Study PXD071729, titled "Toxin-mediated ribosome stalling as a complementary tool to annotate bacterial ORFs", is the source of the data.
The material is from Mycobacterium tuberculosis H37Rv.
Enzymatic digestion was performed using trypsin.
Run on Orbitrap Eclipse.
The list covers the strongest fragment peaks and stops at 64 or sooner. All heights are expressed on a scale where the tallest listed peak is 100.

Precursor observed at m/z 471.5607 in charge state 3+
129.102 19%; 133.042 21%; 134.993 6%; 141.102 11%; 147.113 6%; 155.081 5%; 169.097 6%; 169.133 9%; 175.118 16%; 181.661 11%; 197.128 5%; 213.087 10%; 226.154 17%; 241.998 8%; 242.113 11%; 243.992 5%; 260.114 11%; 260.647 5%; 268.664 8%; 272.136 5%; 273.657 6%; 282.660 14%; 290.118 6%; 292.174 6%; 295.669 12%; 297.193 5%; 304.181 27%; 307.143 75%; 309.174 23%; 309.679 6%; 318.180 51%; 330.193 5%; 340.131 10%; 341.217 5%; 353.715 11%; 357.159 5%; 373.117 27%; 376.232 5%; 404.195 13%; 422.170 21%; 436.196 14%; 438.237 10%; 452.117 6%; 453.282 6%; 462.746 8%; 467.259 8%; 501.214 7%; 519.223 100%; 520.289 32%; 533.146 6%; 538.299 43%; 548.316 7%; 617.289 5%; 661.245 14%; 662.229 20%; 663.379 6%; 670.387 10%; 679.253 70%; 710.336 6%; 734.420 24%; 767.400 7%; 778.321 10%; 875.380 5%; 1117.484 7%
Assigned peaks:
519.223 y4
307.143 y2
679.253 y5
318.180 b7++
538.299 b6
520.289 b6-H2O
373.117 C[Carbamidomethyl]PD internal
734.420 b8
309.174 b7-H2O++
133.042 imm. C(cam)
422.170 y3
662.229 y5-NH3
129.102 y1-H2O
226.154 PK internal
661.245 y5-H2O
141.102 a2
260.114 y4++
242.113 PGS internal
778.321 y6
340.131 y5++
438.237 PGSPV internal
213.087 PD internal
169.133 PV-CO internal
467.259 PKPGS internal
501.214 y4-H2O
169.097 b2
290.118 y2-NH3
533.146 C[Carbamidomethyl]PDC[Carbamidomethyl] internal
147.113 y1
875.380 y7
197.128 PV internal
260.647 b6-H2O++
376.232 b4-H2O
297.193 b3
357.159 PVC[Carbamidomethyl] internal
155.081 PG internal
Peptide candidates: {"APKPGSPVC[Carbamidomethyl]PDC[Carbamidomethyl]K": "confident"}
Calculated monoisotopic mass: 1411.6588 Da
Precursor mass error: +1.0 ppm
Matched intensity: 74%
Backbone bonds with an ion: 9 of 12
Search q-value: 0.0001
Protein match: DUF3039 domain-containing protein (Rv2708c, I6X562)
Measured neutral mass: 1411.660 Da
Order not fixed by the main ion series: A1-P2, P4-S6